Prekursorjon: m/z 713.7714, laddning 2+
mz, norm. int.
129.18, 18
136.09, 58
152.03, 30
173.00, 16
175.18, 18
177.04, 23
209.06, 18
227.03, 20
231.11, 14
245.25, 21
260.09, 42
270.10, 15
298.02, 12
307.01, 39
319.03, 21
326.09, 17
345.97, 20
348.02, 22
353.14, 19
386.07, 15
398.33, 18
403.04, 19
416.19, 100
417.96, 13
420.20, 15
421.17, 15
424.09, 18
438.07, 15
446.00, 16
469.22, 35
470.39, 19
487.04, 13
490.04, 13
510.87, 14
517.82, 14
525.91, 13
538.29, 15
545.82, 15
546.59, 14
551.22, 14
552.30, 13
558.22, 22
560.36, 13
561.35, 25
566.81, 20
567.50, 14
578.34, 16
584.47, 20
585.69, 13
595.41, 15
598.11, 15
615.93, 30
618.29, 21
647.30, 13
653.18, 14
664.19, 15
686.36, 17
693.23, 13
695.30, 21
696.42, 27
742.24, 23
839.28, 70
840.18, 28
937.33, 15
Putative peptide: SGDETPGS[+79.9663]EAPGDK, very high, 99%
Modifications: phosphorylation on S8; Monoisotopic mass: 1425.5297 Da; Explained intensity: 24%; Bond coverage: 5 of 13; Species: Mus musculus; Precursor neutral mass: 1425.528 Da
Peak identities: y3 = 319.03, y4 = 416.19, y5 = 487.04, y9 = 937.33, y9^2+ = 469.22, b3 = 260.09, b5 = 490.04, y8-H3PO4 = 742.24, y9-H3PO4 = 839.28

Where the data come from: The material is from Mus musculus. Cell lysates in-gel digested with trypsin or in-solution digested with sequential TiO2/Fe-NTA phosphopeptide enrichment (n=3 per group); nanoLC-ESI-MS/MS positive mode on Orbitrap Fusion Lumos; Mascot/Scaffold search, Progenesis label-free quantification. Recorded for this sample: material: endothelial cells; extract: phosphopeptide enrichment, TiO2. The instrument in this experiment was Orbitrap Fusion Lumos. The fragment scans are low resolution (about ±0.5 m/z).